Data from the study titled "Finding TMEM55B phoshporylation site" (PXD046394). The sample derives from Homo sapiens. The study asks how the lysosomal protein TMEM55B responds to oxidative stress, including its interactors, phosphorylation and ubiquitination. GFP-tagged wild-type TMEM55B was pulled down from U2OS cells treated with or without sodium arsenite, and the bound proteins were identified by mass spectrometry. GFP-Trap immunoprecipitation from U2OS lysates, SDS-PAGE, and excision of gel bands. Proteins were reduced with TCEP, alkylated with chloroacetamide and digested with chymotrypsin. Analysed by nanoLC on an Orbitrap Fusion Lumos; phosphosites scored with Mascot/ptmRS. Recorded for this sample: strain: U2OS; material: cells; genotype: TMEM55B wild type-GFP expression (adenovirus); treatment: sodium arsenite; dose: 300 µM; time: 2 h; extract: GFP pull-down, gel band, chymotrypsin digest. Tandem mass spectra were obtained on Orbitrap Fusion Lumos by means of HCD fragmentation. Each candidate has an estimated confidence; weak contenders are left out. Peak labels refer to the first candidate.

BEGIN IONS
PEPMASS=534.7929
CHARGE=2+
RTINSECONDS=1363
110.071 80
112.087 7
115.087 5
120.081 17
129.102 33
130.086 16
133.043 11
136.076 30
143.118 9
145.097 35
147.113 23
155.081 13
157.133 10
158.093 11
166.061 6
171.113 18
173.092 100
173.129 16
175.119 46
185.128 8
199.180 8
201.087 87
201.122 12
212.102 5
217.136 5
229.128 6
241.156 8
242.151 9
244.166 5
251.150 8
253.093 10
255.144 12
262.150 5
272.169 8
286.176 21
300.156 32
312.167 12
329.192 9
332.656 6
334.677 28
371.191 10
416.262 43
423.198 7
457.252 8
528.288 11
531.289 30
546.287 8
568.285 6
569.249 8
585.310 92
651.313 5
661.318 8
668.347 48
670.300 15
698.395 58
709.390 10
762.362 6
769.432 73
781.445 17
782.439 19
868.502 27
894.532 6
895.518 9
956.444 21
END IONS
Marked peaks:
112.087  imm(R-NH3)
143.118  internal VA-CO
155.081  internal GP
157.133  internal AL-CO
158.093  y1-NH3
171.113  internal VA
173.092  a2
175.119  y1
185.128  internal AL
201.087  b2
242.151  internal ALG
255.144  y2-NH3
272.169  y2
300.156  b3
312.167  y3-NH3
329.192  y3
371.191  b4
457.252  y4
528.288  y5
568.285  y6-NH3
585.310  y6
698.395  y7
769.432  y8
868.502  y9
Putative IDs:
- AEVALGAQGPR (confident)
Mods: none | Elemental formula: C45H77N15O15 | Monoisotopic mass: 1067.5724 Da | Precursor mass error: -1.0 ppm | Matched intensity: 51% | Species: Homo sapiens | Stretches of unproven order: A1-E2
Looks chimeric with: TALIHDGLAR (2+, m/z 533.80): b3 286.176, y4 416.262, y5 531.289, y6 668.347